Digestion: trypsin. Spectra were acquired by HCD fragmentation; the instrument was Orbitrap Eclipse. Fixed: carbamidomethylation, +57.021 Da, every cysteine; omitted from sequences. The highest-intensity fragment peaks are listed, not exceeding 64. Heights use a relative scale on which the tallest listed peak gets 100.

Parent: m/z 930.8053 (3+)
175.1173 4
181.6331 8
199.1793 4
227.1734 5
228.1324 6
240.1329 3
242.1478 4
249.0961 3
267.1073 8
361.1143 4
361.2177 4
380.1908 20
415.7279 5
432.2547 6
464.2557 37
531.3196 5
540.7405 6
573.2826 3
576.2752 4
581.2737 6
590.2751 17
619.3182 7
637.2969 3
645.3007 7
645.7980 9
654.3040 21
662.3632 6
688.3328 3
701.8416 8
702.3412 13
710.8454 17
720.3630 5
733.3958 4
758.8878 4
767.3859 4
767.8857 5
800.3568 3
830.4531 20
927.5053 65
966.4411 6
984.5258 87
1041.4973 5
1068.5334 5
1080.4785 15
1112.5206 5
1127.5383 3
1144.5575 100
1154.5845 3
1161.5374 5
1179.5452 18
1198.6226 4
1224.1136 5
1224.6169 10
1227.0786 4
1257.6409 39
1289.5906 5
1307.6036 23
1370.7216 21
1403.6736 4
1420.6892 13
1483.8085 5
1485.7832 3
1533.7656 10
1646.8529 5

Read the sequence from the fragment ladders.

The precursor at m/z 930.8053 with charge 3+ has a neutral mass of 2789.394 Da.

y series read C-terminus first; origin at water plus a proton (19.018):
y1 175.1173: +156.0995 = R
y3 361.2177: +186.1004 = maybe S + V; order not shown
y4 432.2547: +71.0370 = A
y5 531.3196: +99.0649 = V
y6 662.3632: +131.0436 = M
y7 733.3958: +71.0326 = A
y8 830.4531: +97.0573 = P
y9 927.5053: +97.0522 = P
y10 984.5258: +57.0205 = G
y11 1144.5575: +160.0317 = C(+57.02)
y12 1257.6409: +113.0834 = L/I
y13 1370.7216: +113.0807 = L/I
y14 1483.8085: +113.0869 = L/I
From the final y ion to the full peptide (MH+): 1306.59 = a gap of unknown composition

In the b series, reading runs from the N-terminus and begins at a proton (1.007):
b2 267.1073: +266.1000 = maybe E + H; order not shown
b3 380.1908: +113.0835 = L/I
b(n) 619.3182: +239.1274 = a gap of unknown composition
b(n) 720.3630: +101.0448 = T
b(n) 1080.4785: +360.1155 = a gap of unknown composition
b(n) 1179.5452: +99.0667 = V
b(n) 1307.6036: +128.0584 = Q
b(n) 1420.6892: +113.0856 = L/I
b(n) 1533.7656: +113.0764 = L/I
b(n) 1646.8529: +113.0873 = L/I

From these steps alone: [266.1000]L[239.1274]T[360.1155]VQLLLCGPPAMVA[186.1004]R. Each L may be isoleucine.

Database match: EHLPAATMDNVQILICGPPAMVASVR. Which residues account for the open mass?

266.1000 Da is EH, whose residues add up to 266.102.
239.1274 Da is PAA, whose residues add up to 239.127.
360.1155 Da is MDN, whose residues add up to 360.110.
186.1004 Da is SV, whose residues add up to 186.100.
Total: 2789.403 Da calculated, 2789.394 Da from the precursor.

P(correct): 0.99
Ion assignments: 175.1173: y1+; 361.2177: y3+; 432.2547: y4+; 531.3196: y5+; 662.3632: y6+; 733.3958: y7+; 830.4531: y8+; 415.7279: y8++; 927.5053: y9+; 464.2557: y9++; 984.5258: y10+; 1144.5575: y11+; 1257.6409: y12+; 1370.7216: y13+; 1483.8085: y14+; 267.1073: b2+; 380.1908: b3+; 619.3182: b6+; 720.3630: b7+; 1080.4785: b10+; 540.7405: b10++; 1179.5452: b11+; 590.2751: b11++; 1307.6036: b12+; 654.3040: b12++; 1420.6892: b13+; 710.8454: b13++; 1533.7656: b14+; 767.3859: b14++; 1646.8529: b15+; 1127.5383: y11-NH3+; 249.0961: b2-H2O+; 1161.5374: b11-H2O+; 581.2737: b11-H2O++; 1289.5906: b12-H2O+; 645.3007: b12-H2O++; 701.8416: b13-H2O++; 199.1793: internal IL-CO; 227.1734: internal IL; 228.1324: internal VQ; 240.1329: internal PAA; 242.1478: internal QI; 361.1143: internal MDN; 645.7980: b12-H2O++ M+1; 702.3412: b13-H2O++ M+1; 767.8857: b14++ M+1